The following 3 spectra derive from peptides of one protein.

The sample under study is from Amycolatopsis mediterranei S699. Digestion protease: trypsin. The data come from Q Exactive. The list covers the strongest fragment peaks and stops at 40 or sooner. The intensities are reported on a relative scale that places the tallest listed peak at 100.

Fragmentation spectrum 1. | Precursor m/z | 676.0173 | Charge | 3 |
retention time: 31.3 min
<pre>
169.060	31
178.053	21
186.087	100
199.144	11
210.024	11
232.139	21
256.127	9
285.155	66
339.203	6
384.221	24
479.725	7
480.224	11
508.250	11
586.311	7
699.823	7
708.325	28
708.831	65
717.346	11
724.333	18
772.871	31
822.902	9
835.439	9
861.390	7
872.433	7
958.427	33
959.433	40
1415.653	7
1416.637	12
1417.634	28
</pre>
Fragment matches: {"232.139": "y2 +GR", "508.250": "y4 +FE", "724.333": "y6 +TD", "861.390": "y7 +H", "958.427": "y8 +P", "479.725": "y8 2+", "1415.653": "y13", "708.325": "y13 2+", "186.087": "b2 +GQ", "285.155": "b3 +V", "384.221": "b4 +V", "699.823": "y13-NH3 2+", "169.060": "b2-NH3", "199.144": "internal VV", "256.127": "internal PGT", "959.433": "y8 isotope"}
Putative peptide: GQVVVKPGTTTPHTDFEGR (0.99)

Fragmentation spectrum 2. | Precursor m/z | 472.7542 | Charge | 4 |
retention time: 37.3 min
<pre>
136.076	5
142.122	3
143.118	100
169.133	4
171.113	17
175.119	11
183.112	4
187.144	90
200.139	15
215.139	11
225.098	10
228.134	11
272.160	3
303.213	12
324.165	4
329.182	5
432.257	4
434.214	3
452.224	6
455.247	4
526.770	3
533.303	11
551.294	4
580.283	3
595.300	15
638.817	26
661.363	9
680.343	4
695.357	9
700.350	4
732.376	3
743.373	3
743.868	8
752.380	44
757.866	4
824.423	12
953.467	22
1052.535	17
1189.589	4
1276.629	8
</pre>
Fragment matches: {"175.119": "y1 +R", "303.213": "y2 +K", "432.257": "y3 +E", "533.303": "y4 +T", "661.363": "y5 +Q", "824.423": "y6 +Y", "953.467": "y7 +E", "1052.535": "y8 +V", "526.770": "y8 2+", "1189.589": "y9 +H", "595.300": "y9 2+", "1276.629": "y10 +S", "638.817": "y10 2+", "695.357": "y11 2+ +I", "752.380": "y12 2+ +N", "171.113": "b2 +GI", "272.160": "b3 +T", "743.373": "y12-H2O 2+", "743.868": "y12-NH3 2+", "143.118": "a2", "187.144": "internal IT-CO", "200.139": "internal IN-CO", "215.139": "internal IT", "225.098": "internal SH", "228.134": "internal IN", "324.165": "internal SHV", "329.182": "internal TIN", "452.224": "internal NISH", "136.076": "imm Y"}
Putative peptide: GITINISHVEYQTEKR (0.99)

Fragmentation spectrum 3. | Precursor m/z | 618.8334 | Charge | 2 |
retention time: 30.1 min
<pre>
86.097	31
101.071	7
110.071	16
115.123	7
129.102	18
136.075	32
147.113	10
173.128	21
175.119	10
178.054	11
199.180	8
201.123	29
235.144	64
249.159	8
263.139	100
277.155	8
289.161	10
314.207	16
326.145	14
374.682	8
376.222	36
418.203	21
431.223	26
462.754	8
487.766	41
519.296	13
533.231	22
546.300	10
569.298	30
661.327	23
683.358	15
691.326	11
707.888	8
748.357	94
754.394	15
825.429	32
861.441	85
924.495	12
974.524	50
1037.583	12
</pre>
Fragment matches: {"175.119": "y1 +R", "289.161": "y3 +GG", "418.203": "y4 +E", "533.231": "y5 +D", "661.327": "y6 +K", "748.357": "y7 +S", "374.682": "y7 2+", "861.441": "y8 +L", "431.223": "y8 2+", "974.524": "y9 +I", "487.766": "y9 2+", "569.298": "y10 2+ +Y", "263.139": "b2 +VY", "376.222": "b3 +I", "235.144": "a2", "249.159": "internal YI-CO", "277.155": "internal YI", "86.097": "imm L/I", "136.075": "imm Y"}
Putative peptide: VYILSKDEGGR (0.99)
Probably co-isolated: TVLVAAHGNSLR [z=2] - b2 201.123, b3 314.207, y5 546.300, y6 683.358, y7 754.394, y8 825.429, y9 924.495, y10 1037.583

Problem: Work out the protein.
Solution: Elongation factor Tu (tuf, A0A9R0NR97).

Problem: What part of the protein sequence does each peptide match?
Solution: GITINISHVEYQTEKR (62-77), GQVVVKPGTTTPHTDFEGR (293-311), VYILSKDEGGR (312-322).

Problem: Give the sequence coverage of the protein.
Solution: 46 of its 397 residues (12%).